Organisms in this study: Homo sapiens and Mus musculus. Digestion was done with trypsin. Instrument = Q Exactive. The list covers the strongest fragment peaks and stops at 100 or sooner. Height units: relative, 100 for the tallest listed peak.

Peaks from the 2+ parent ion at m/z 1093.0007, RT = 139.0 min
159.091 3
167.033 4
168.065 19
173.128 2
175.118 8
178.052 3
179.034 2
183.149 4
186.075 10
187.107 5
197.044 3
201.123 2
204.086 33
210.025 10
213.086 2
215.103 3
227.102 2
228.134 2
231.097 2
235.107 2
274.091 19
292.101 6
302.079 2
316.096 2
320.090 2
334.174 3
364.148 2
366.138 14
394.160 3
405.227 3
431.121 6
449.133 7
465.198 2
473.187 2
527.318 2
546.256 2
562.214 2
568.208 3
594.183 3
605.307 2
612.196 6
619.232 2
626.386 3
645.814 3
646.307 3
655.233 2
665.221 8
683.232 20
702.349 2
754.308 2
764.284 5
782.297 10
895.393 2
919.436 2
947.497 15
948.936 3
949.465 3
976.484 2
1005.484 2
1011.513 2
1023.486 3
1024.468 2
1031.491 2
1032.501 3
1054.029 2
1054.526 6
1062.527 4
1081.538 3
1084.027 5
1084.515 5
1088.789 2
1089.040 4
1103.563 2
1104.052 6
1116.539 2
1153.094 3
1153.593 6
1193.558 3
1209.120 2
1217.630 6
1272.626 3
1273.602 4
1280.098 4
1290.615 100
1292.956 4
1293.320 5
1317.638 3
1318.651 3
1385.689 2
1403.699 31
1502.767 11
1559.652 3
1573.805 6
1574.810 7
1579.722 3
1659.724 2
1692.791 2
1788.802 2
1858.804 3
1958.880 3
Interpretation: DCTEYAVLPMDGATLAEVMR
Probability correct: 0.99
Lower-ranked matches: n/a
Modifications: none
Monoisotopic mass: 2183.9901 Da
Intensity explained: 49%
Backbone bonds with an ion: 12 of 19
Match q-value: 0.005
Residues whose order the peaks leave open: D1-T3, G12-L15, A16-E17, V18-M19
Peak annotations: 175.118 = y1; 213.086 = internal-TE-H2O; 231.097 = internal-TE; 235.107 = internal-YA; 302.079 = b3-H2O; 320.090 = b3; 334.174 = internal-YAV; 364.148 = internal-EYA; 394.160 = internal-TEY; 405.227 = y3; 431.121 = b4-H2O; 449.133 = b4; 465.198 = internal-TEYA; 594.183 = b5-H2O; 605.307 = y5; 612.196 = b5; 645.814 = y12^2+; 665.221 = b6-H2O; 683.232 = b6; 702.349 = y13^2+; 754.308 = a7; 764.284 = b7-H2O; 782.297 = b7; 895.393 = b8; 947.497 = y9; 1062.527 = y10; 1193.558 = y11; 1290.615 = y12; 1385.689 = y13-H2O; 1403.699 = y13; 1502.767 = y14; 1573.805 = y15; 1574.810 = y15 isotope